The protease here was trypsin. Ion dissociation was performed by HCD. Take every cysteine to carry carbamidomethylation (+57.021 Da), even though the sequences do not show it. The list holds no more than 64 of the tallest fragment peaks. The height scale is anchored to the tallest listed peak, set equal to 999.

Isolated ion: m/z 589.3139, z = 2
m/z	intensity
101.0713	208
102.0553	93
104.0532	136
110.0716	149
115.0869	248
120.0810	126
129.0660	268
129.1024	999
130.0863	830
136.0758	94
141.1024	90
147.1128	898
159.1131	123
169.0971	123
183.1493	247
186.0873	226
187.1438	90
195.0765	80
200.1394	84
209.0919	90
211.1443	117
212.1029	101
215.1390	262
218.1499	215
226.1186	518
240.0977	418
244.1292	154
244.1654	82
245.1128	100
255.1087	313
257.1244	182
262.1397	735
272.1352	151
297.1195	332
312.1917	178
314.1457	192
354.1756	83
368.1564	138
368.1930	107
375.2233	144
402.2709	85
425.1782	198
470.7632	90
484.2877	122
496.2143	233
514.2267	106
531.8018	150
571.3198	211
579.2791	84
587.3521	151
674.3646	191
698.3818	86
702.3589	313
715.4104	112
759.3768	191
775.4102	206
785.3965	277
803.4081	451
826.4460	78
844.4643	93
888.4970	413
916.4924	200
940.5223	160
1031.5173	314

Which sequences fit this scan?
DRIVSMTLDK (99%)

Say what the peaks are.
129.1024 -> y1-H2O, 147.1128 -> y1, 130.0863 -> y1-NH3, 262.1397 -> y2, 803.4081 -> b7, 888.4970 -> a8, 1031.5173 -> b9, 255.1087 -> b2-NH3, 702.3589 -> b6, 785.3965 -> b7-H2O, 215.1390 -> int TL, 571.3198 -> b5, 775.4102 -> a7, 916.4924 -> b8, 674.3646 -> a6, 244.1292 -> y2-H2O, 272.1352 -> b2, 531.8018 -> y9(2+), 375.2233 -> y3, 104.0532 -> imm. M, 484.2877 -> b4, 368.1930 -> b3-NH3, 245.1128 -> y2-NH3, 187.1438 -> int TL-CO

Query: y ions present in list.
y1, y2, y3 and y9.

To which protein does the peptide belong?
Cohesin subunit SA-1 (Stag1, Q9D3E6), residues 376 to 385; it is shared, with other genes numbering 1.

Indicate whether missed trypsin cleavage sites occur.
The chain stayed uncut after R2, which makes 1.

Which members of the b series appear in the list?
b2, b4, b5, b6, b7, b8 and b9.